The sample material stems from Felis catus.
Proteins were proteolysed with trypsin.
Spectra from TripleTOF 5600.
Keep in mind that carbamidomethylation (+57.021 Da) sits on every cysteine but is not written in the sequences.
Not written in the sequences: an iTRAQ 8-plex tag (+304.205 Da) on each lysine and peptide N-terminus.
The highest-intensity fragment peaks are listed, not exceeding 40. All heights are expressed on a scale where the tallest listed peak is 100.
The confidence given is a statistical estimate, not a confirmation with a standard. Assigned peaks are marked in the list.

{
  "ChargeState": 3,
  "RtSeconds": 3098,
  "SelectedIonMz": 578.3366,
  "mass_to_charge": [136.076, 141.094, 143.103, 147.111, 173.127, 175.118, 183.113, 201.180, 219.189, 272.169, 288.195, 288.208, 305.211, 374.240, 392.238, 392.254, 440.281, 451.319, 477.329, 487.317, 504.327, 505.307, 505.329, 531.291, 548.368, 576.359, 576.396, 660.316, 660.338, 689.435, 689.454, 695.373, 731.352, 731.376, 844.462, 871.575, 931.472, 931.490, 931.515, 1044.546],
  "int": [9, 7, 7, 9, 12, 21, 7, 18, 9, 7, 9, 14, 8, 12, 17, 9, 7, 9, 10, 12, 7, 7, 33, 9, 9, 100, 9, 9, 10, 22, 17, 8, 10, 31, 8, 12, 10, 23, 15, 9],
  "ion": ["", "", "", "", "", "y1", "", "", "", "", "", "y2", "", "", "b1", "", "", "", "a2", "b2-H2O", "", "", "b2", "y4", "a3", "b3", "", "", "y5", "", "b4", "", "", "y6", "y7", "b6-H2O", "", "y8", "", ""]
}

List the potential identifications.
{"SLAILSLAENEIR": 0.90}

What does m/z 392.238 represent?
The peak at m/z 392.238 is the ion b1, which here means the first residue (S), charge 1+.

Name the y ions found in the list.
y1, y2, y4, y5, y6, y7 and y8.

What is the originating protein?
Centrosomal protein 97 (CEP97, A0ABI7X3G1), residues 332 to 344.